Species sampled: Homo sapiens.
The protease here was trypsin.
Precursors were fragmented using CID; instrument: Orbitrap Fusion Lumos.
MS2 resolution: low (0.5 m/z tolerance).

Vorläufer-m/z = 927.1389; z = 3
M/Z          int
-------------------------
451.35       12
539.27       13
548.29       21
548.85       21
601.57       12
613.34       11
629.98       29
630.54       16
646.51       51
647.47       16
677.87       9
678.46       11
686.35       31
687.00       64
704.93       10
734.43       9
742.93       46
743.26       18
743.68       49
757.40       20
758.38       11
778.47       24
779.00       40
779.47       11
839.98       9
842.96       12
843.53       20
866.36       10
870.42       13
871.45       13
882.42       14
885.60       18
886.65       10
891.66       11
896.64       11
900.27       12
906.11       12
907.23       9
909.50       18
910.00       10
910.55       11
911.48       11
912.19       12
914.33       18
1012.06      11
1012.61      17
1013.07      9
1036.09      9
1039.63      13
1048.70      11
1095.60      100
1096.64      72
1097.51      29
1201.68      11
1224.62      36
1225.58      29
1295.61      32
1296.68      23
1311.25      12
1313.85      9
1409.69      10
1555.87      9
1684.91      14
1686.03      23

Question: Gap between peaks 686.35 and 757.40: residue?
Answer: A difference of 71.05 is observed; it matches alanine (A), residue mass 71.04.

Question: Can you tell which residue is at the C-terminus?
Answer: R = arginine.

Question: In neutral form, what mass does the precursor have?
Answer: 2778.395 Da. Working: subtract the proton mass 1.00728 from the m/z, then multiply by 3.

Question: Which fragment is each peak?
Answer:
1095.60	y9
1096.64	y9 M+1
646.51	b3
742.93	b12(2+)
1224.62	y10
1295.61	y11
686.35	y5
1225.58	y10 M+1
778.47	b13(2+)
1296.68	y11 M+1
548.29	y9(2+)
757.40	y6
647.47	b3 M+1
1684.91	b14
870.42	y7
539.27	y4
842.96	b14(2+)
758.38	y6 M+1
891.66	b15(2+)
1201.68	b9
1012.06	b17(2+)
704.93	y12(2+)
1555.87	b13

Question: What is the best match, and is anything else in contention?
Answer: [TMTpro]-LEVPTDGNAGLLAEPQIAM[Oxidation]FC[Carbamidomethyl]GR
Estimated probability: 99%